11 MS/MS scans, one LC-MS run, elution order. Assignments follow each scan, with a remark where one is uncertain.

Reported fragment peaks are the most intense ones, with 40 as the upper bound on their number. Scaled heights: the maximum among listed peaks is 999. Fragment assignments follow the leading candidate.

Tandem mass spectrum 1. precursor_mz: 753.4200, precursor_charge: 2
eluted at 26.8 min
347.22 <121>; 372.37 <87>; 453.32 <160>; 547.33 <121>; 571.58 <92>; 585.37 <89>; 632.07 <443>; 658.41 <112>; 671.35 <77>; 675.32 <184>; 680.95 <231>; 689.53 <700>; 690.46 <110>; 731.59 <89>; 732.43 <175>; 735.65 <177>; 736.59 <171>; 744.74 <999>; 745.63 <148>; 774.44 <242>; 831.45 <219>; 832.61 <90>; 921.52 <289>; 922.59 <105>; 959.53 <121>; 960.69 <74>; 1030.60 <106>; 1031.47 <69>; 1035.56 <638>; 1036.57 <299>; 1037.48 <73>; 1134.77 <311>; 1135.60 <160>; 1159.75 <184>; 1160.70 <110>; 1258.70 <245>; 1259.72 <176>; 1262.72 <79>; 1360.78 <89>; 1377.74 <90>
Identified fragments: 347.22 [y3], 372.37 [b3], 453.32 [b4-H2O], 547.33 [y5], 585.37 [b5], 632.07 [y11++], 658.41 [y6-NH3], 671.35 [b12-H2O++], 675.32 [y6], 689.53 [y12++], 732.43 [b6], 744.74 [precursor-H2O++], 774.44 [y7], 831.45 [b7], 832.61 [b7 isotope], 921.52 [y8], 922.59 [y8 isotope], 959.53 [b8], 960.69 [b8 isotope], 1030.60 [b9], 1031.47 [b9 isotope], 1035.56 [y9], 1036.57 [y9 isotope], 1134.77 [y10], 1135.60 [y10 isotope], 1159.75 [b10], 1160.70 [b10 isotope], 1258.70 [b11], 1259.72 [b11 isotope], 1262.72 [y11], 1360.78 [y12-NH3], 1377.74 [y12]
Candidates, best first:
* KDKVNFVQAEVTK (confidence 99%)
Monoisotopic mass: 1504.8249 Da
Explained intensity: 86%
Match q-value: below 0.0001
Order not fixed by the main ion series: T12-K13

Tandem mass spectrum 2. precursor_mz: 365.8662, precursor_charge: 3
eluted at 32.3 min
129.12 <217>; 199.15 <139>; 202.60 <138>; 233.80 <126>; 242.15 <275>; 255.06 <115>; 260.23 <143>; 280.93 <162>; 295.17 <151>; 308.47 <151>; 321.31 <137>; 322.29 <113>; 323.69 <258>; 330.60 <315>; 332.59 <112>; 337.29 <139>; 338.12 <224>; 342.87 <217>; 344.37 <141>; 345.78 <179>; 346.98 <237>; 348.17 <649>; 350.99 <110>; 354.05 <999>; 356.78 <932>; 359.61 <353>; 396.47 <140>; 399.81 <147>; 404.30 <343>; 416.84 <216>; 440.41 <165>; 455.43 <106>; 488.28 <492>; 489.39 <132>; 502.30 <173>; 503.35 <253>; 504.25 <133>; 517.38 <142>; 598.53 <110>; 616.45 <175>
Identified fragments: 129.12 [y1-H2O], 295.17 [b3-H2O], 346.98 [b6++], 404.30 [y3]
Candidates, best first:
* KAIESYWAK (confidence 60%)

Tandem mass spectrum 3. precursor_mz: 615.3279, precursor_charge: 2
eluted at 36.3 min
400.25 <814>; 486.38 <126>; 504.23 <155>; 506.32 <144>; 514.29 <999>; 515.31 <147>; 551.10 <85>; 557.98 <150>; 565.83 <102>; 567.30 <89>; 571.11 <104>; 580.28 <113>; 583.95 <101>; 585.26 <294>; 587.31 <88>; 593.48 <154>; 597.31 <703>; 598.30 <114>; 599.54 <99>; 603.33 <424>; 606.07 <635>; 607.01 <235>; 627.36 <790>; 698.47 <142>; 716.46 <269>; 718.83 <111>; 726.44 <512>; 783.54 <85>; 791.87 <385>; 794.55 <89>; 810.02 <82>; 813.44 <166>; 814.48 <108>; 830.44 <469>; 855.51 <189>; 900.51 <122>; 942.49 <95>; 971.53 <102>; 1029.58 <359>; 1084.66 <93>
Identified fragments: 400.25 [y4], 504.23 [b5], 514.29 [y5], 565.83 [y11++], 585.26 [b6-H2O], 603.33 [b6], 606.07 [precursor-H2O++], 627.36 [y6], 698.47 [b7-H2O], 716.46 [b7], 726.44 [y7], 813.44 [b8-NH3], 814.48 [b8-NH3 isotope], 830.44 [b8], 855.51 [y8], 942.49 [y9], 1029.58 [y10]
Candidates, best first:
* VTSSEVLNPGAR (confidence 99%)
Monoisotopic mass: 1228.6412 Da
Explained intensity: 65%
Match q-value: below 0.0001
Order not fixed by the main ion series: P9-R12

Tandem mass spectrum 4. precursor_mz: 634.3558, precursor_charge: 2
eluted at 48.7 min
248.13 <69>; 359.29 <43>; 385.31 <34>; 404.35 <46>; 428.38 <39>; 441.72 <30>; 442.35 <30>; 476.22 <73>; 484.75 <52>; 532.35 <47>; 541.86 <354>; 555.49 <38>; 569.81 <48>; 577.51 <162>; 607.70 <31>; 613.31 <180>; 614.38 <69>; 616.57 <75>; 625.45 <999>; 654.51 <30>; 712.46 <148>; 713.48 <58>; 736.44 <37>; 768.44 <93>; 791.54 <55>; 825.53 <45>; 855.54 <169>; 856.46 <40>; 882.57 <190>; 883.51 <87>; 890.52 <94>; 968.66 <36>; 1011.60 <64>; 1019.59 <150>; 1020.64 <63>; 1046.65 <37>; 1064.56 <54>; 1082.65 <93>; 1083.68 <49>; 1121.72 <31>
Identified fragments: 385.31 [a4], 404.35 [y4], 428.38 [y8++], 484.75 [y9++], 532.35 [y5], 569.81 [y11++], 613.31 [y6-H2O], 625.45 [precursor-H2O++], 736.44 [b7], 768.44 [y7], 855.54 [y8], 856.46 [y8 isotope], 968.66 [y9], 1046.65 [b10-H2O]
Candidates, best first:
* EGLLSHVQTVGK (confidence 98%)
Monoisotopic mass: 1266.6932 Da
Explained intensity: 46%
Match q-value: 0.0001
Order not fixed by the main ion series: G2-L3, H6-V7, T9-K12

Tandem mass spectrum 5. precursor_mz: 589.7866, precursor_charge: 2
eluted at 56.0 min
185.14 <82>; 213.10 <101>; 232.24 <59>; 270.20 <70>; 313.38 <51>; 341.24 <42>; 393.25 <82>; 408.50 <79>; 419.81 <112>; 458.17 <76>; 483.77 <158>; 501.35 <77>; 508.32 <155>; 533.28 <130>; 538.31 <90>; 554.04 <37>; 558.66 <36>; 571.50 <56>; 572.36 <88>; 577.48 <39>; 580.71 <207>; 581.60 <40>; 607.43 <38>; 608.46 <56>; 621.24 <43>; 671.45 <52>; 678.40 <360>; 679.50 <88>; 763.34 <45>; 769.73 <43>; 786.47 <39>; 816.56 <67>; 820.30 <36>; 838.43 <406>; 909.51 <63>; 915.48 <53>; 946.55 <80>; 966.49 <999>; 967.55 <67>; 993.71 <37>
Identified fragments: 185.14 [a2], 213.10 [b2], 270.20 [b3], 313.38 [a4], 341.24 [b4], 393.25 [y3], 419.81 [y7++], 483.77 [y9++], 501.35 [b5], 508.32 [y4], 533.28 [y10++], 580.71 [precursor-H2O++], 621.24 [y5], 671.45 [b7], 678.40 [y6], 679.50 [y6 isotope], 786.47 [b8], 838.43 [y7], 909.51 [y8], 966.49 [y9], 967.55 [y9 isotope]
Candidates, best first:
* LVGAC[Carbamidomethyl]GLDSMR (confidence 99%)
Monoisotopic mass: 1177.5584 Da
Explained intensity: 76%
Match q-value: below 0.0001
Order not fixed by the main ion series: S9-R11

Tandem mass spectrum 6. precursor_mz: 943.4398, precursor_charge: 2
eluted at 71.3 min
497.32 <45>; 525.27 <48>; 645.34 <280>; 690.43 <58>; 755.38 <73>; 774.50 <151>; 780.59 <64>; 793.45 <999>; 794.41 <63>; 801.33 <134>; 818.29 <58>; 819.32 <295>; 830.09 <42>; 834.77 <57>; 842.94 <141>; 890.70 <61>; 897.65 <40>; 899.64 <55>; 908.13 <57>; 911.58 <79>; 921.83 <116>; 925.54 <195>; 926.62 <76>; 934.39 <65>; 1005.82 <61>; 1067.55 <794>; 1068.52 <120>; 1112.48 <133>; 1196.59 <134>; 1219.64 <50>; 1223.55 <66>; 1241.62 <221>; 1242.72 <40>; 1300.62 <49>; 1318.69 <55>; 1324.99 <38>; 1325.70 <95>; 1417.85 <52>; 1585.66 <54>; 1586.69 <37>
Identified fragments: 525.27 [y10-H2O++], 645.34 [y6], 690.43 [b7], 774.50 [y7], 801.33 [b8-H2O], 819.32 [b8], 934.39 [precursor-H2O++], 1067.55 [y10], 1068.52 [y10 isotope], 1112.48 [b11], 1196.59 [y11], 1223.55 [b12-H2O], 1241.62 [b12], 1242.72 [b12 isotope], 1325.70 [y12]
Candidates, best first:
* M[Oxidation]AGDGLEEPPVEPGMNVK (confidence 90%)
Monoisotopic mass: 1884.8598 Da
Explained intensity: 50%
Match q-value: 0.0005
Order not fixed by the main ion series: M1-L6, P9-V11, P13-K18

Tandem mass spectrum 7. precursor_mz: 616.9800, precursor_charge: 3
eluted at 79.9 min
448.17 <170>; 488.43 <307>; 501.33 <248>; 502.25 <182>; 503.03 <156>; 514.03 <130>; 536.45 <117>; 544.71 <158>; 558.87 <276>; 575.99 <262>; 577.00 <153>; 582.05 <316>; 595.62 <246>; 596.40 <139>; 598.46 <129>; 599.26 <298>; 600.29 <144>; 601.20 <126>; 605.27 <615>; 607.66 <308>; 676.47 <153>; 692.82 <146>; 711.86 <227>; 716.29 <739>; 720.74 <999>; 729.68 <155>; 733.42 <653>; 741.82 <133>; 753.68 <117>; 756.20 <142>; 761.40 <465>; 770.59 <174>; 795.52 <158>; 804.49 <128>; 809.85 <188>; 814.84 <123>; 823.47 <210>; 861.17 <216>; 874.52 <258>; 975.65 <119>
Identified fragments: 448.17 [y4], 488.43 [y9++], 544.71 [y10++], 558.87 [b10++], 676.47 [y6], 733.42 [y7], 761.40 [b7], 823.47 [b15++], 861.17 [y16++], 874.52 [b8]
Candidates, best first:
* KFDEAGILNQGNNPFGK (confidence 99%)
Monoisotopic mass: 1847.9166 Da
Explained intensity: 29%
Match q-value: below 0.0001
Order not fixed by the main ion series: F2-I7, N9-Q10, P14-F15, G16-K17

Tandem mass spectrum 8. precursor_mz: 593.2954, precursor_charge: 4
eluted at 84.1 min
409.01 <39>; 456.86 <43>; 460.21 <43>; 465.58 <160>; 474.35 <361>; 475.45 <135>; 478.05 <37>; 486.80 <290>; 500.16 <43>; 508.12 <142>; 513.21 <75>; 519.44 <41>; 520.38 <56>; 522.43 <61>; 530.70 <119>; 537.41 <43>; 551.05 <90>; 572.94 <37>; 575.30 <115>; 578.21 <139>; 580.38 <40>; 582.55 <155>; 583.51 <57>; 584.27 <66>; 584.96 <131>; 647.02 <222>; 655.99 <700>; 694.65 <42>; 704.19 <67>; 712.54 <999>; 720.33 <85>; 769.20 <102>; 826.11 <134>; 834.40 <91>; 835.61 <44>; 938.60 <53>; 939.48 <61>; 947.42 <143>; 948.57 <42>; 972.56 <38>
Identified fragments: 474.35 [y3], 475.45 [y3 isotope], 520.38 [b4], 530.70 [b9++], 551.05 [y13+++], 647.02 [y10-H2O++], 655.99 [y10++], 712.54 [y11++], 720.33 [b6], 769.20 [y12++], 826.11 [y13++], 834.40 [b7], 947.42 [b8], 948.57 [b8 isotope]
Candidates, best first:
* SRFEAENLIEQHQAENWLR (confidence 90%)
Monoisotopic mass: 2369.1513 Da
Explained intensity: 61%
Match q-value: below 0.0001
Order not fixed by the main ion series: S1-E4, A5-E6, E10-N16, W17-R19

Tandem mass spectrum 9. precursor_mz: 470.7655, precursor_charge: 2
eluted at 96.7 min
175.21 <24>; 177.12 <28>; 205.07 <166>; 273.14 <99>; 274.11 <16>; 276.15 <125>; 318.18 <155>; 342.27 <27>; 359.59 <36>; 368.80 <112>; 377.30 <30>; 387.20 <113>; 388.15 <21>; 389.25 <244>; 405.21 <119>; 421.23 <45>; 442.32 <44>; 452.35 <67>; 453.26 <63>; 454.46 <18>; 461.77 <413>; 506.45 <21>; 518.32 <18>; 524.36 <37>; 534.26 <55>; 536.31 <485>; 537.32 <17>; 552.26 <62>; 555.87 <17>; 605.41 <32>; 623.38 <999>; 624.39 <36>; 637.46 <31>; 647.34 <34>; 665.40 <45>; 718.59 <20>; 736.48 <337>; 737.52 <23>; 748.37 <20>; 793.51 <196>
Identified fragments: 175.21 [y1], 177.12 [a2], 205.07 [b2], 276.15 [y2], 318.18 [b3], 368.80 [y6++], 377.30 [a4], 387.20 [b4-H2O], 388.15 [b4-H2O isotope], 389.25 [y3], 405.21 [b4], 461.77 [precursor-H2O++], 518.32 [y4-H2O], 524.36 [a5], 534.26 [b5-H2O], 536.31 [y4], 537.32 [y4 isotope], 552.26 [b5], 605.41 [y5-H2O], 623.38 [y5], 624.39 [y5 isotope], 637.46 [a6], 647.34 [b6-H2O], 665.40 [b6], 736.48 [y6], 737.52 [y6 isotope], 748.37 [b7-H2O], 793.51 [y7]
Candidates, best first:
* FGLSFLTR (confidence 99%)
Monoisotopic mass: 939.5178 Da
Explained intensity: 89%
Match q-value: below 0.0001
Order not fixed by the main ion series: none

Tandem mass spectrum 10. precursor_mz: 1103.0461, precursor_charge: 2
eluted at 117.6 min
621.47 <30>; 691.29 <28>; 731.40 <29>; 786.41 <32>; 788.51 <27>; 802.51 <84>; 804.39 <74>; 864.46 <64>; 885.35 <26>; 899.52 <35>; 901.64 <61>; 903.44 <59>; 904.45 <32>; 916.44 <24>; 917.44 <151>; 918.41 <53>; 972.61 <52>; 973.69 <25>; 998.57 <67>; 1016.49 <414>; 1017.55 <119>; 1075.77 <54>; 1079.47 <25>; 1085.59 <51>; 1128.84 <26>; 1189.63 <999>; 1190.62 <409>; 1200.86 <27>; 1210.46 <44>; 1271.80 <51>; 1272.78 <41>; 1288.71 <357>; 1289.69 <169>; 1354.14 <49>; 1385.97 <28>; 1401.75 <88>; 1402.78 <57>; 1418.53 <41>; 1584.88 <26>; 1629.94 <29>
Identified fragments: 621.47 [y5], 691.29 [b6], 786.41 [b7-H2O], 804.39 [b7], 864.46 [y7], 899.52 [b8-H2O], 917.44 [b8], 918.41 [b8 isotope], 998.57 [b9-H2O], 1016.49 [b9], 1017.55 [b9 isotope], 1085.59 [a10], 1189.63 [y10], 1190.62 [y10 isotope], 1288.71 [y11], 1289.69 [y11 isotope], 1401.75 [y12], 1402.78 [y12 isotope], 1584.88 [b14], 1629.94 [y14]
Candidates, best first:
* M[Oxidation]AEDIDLIVPEVNEPTFTR (confidence 90%)
Monoisotopic mass: 2204.0671 Da
Explained intensity: 80%
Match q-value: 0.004
Order not fixed by the main ion series: M1-I5, P10-V12, N13-E14, P15-R19

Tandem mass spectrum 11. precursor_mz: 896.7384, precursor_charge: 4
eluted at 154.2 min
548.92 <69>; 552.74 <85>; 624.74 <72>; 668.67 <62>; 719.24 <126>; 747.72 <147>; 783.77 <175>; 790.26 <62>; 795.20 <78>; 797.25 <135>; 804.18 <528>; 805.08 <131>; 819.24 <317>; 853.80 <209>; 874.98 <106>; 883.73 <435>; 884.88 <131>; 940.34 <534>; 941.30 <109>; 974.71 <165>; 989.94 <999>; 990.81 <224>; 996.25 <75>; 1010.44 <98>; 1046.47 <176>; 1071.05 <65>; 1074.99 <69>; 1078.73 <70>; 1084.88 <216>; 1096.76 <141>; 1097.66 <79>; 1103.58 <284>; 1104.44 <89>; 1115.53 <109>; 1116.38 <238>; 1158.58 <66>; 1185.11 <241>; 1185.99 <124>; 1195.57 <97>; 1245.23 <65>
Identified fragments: 552.74 [b10++], 668.67 [y13++], 719.24 [y14++], 747.72 [b13++], 783.77 [y15++], 790.26 [y22+++], 804.18 [b14++], 819.24 [y16++], 853.80 [b15++], 883.73 [y17++], 940.34 [y18++], 989.94 [y19++], 1010.44 [b18++], 1074.99 [b19++], 1103.58 [b10], 1104.44 [b10 isotope], 1185.11 [y22++], 1195.57 [b22-NH3++ or b22-H2O++]
Candidates, best first:
* FGEPSKEAQEIYNIVLEAETSAIQAIKPGIPLK (confidence 90%)
Monoisotopic mass: 3582.9185 Da
Explained intensity: 63%
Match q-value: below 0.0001
Order not fixed by the main ion series: F1-E10, Y12-N13, S21-K33

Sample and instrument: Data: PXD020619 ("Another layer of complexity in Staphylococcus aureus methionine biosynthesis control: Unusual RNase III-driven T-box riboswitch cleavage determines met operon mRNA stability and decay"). The sample was taken from Staphylococcus aureus subsp. aureus str. Newman. Sample conditions: strain: Newman; material: cells; medium: chemically defined medium without methionine; treatment: methionine addition after methionine deprivation; dose: 10 mM methionine; time: 240 min after methionine addition; method: Orbitrap Elite, label-free. Enzymatic digestion was performed using trypsin. Fragment ions were generated by CID. Expect fragment mass errors of up to 0.5 m/z.